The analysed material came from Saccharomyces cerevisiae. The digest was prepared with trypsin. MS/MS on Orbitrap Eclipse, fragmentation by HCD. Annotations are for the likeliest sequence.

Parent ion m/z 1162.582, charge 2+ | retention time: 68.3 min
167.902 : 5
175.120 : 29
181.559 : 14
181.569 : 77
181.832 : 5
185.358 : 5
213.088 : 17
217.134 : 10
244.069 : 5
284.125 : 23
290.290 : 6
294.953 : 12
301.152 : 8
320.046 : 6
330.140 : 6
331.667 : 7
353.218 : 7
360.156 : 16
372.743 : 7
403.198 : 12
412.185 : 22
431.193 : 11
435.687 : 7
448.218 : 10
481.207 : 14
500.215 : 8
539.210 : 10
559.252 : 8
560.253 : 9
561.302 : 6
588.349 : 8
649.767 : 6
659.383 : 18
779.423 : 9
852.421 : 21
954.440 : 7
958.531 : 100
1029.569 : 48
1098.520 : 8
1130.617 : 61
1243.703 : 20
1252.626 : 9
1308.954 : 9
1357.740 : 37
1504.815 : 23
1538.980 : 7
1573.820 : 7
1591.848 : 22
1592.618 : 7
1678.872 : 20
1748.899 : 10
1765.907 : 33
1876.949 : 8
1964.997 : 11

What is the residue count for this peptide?
22 residues in total.

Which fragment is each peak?
175.120: y1
588.349: y5
659.383: y6
958.531: y9
1029.569: y10
1130.617: y11
1243.703: y12
1357.740: y13
1504.815: y14
1591.848: y15
1678.872: y16
1765.907: y17
1964.997: y19
360.156: b3
431.193: b4
559.252: b5
1876.949: y18-NH3
217.134: a2
403.198: a4
213.088: internal PD
284.125: internal PDA
412.185: internal PDAQ

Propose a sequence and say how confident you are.
FPDAQSSSFNLTAPTTASNLVR [very strong]

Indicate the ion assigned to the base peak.
For m/z 958.531, the assignment is y9: the last 9 residues (PTTASNLVR), charge 1+.

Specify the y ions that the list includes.
y1, y5, y6, y9, y10, y11, y12, y13, y14, y15, y16, y17 and y19.